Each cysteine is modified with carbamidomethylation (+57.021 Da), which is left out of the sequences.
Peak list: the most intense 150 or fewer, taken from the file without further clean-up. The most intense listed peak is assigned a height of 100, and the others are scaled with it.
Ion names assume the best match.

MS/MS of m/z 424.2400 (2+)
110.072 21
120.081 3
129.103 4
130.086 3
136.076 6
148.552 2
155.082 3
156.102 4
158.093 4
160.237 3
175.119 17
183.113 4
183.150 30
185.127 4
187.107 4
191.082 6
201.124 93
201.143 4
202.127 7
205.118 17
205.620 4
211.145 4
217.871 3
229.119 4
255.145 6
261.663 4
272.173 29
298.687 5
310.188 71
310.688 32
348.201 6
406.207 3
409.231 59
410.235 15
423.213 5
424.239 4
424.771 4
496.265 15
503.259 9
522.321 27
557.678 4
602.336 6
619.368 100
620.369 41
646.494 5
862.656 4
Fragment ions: 175.119 [y1], 272.173 [y2], 409.231 [y3], 522.321 [y4], 261.663 [y4++], 619.368 [y5], 310.188 [y5++], 229.119 [b2], 158.093 [y1-NH3], 255.145 [y2-NH3], 602.336 [y5-NH3], 201.124 [a2], 183.150 [int LP-CO], 211.145 [int LP], 110.072 [imm H], 202.127 [a2 isotope], 310.688 [y5++ isotope], 410.235 [y3 isotope], 620.369 [y5 isotope]
Ranked matches:
- DLPLHPR (confidence 90%)
Monoisotopic mass: 846.4712 Da | Cleavages seen: 5 of 6 | Precursor neutral mass: 846.465 Da

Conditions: The biological material was derived from Homo sapiens. Proteolysis: trypsin. Precursors were fragmented using HCD.